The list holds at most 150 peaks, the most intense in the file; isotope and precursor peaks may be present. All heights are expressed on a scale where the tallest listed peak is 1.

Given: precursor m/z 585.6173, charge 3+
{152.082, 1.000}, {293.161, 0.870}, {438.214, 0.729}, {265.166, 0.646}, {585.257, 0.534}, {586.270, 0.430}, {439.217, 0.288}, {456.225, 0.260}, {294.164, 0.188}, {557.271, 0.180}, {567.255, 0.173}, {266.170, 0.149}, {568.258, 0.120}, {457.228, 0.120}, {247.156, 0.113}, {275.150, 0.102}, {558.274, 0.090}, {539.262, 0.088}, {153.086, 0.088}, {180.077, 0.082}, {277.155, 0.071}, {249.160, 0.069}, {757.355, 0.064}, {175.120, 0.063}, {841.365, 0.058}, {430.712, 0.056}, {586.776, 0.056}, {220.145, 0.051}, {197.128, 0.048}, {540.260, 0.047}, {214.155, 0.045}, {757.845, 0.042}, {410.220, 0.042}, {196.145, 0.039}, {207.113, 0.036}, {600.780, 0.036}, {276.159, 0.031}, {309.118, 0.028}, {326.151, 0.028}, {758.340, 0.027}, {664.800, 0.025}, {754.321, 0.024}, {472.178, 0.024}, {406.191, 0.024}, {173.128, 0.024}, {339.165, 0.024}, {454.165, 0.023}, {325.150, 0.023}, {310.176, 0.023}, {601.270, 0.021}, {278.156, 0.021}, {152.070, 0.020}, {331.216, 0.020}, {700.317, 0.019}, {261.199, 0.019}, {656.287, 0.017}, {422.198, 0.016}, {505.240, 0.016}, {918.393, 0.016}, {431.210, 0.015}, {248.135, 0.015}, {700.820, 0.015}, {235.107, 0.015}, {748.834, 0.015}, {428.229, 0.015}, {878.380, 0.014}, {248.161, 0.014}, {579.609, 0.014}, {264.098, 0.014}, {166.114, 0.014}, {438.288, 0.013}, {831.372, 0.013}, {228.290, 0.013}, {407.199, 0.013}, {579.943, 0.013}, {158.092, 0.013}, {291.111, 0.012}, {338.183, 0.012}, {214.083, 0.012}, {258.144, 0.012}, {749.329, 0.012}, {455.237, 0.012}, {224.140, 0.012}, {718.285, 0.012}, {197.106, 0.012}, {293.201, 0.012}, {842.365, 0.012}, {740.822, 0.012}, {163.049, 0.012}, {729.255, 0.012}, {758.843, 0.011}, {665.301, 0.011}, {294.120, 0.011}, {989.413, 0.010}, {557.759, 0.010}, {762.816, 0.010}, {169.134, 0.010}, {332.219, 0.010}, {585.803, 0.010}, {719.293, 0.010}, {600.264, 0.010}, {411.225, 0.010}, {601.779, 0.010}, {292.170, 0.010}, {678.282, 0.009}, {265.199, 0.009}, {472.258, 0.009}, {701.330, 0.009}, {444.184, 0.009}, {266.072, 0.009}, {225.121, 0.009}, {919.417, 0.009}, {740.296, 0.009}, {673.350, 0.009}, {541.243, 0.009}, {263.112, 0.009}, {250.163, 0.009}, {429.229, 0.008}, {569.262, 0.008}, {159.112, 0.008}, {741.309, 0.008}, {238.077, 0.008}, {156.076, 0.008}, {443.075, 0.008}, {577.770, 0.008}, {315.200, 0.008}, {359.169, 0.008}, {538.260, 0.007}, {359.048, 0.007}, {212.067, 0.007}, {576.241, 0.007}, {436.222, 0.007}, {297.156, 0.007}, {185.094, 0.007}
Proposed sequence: QINAQSGAHC(cam)ELDRR (strong, 90%)
Modified residues: carbamidomethylation on C10
Calculated mass: 1753.8278 Da
Share of listed intensity explained: 8%
Cleavages seen: 7 of 14
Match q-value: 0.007
Neutral mass: 1753.830 Da
Marked peaks:
175.120  y_1
331.216  y_2
166.114  y_2^2
557.271  y_9^2
600.780  y_10^2
664.800  y_11^2
700.317  y_12^2
757.355  y_13^2
158.092  y_1-17
428.229  y_3-18
831.372  y_6-17
656.287  y_11-17^2
748.834  y_13-17^2
224.140  b_2-18
225.121  b_2-17
338.183  b_3-18
339.165  b_3-17
538.260  b_5-17
214.155  a_2
579.609  prec-18^3
332.219  y_2 M+1
429.229  y_3-18 M+1
579.943  prec-18^3 M+1
665.301  y_11^2 M+1
700.820  y_12^2 M+1
749.329  y_13-17^2 M+1

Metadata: Derived from Bombyx mori. The sample: material: whole animal; time: egg, freshly laid (white); stage: egg. Cleaved with trypsin. These are HCD spectra acquired on Orbitrap Exploris 480.